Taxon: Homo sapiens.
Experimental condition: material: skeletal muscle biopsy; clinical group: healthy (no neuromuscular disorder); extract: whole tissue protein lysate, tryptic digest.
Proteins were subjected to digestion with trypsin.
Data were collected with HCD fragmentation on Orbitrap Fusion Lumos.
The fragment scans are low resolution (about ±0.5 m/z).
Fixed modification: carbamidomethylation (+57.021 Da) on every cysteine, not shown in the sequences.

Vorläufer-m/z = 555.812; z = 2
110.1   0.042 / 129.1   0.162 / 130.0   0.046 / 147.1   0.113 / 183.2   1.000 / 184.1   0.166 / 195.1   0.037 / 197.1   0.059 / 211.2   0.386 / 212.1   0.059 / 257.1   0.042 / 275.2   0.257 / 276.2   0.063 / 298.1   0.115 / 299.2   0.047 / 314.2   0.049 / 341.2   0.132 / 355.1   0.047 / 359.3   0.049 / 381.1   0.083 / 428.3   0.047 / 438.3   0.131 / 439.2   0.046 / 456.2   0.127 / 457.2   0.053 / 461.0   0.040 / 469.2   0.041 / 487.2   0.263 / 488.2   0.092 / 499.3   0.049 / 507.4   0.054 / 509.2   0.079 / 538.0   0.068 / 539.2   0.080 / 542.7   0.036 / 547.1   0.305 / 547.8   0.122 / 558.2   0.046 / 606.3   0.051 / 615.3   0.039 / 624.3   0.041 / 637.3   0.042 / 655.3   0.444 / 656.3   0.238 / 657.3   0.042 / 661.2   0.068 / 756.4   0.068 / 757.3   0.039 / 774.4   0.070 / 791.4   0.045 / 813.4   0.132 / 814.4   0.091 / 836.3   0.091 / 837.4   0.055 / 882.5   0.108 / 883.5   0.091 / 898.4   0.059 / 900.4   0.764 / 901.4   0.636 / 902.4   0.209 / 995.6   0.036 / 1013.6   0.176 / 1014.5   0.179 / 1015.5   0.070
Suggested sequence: PLSGTPAPN(deam)KK
Confidence: firm, 98%
Molecular formula: C49H83N13O16; Calculated mass: 1109.6081 Da; Protein's organism: Homo sapiens; Neutral mass: 1109.609 Da
Ion assignments:
129.1 y1-18
147.1 y1
183.2 a2
211.2 b2
257.1 y2-18
275.2 y2
298.1 b3
355.1 b4
438.3 b5-18
439.2 b5-18 M+1
456.2 b5
457.2 b5 M+1
469.2 y4-18
487.2 y4
488.2 y4 M+1
507.4 y10^2
547.1 parent-18^2
606.3 b7-18
624.3 b7
637.3 y6-18
655.3 y6
656.3 y6 M+1
756.4 y7
757.3 y7 M+1
813.4 y8
836.3 b9
837.4 b9 M+1
882.5 y9-18
900.4 y9
995.6 y10-18
1013.6 y10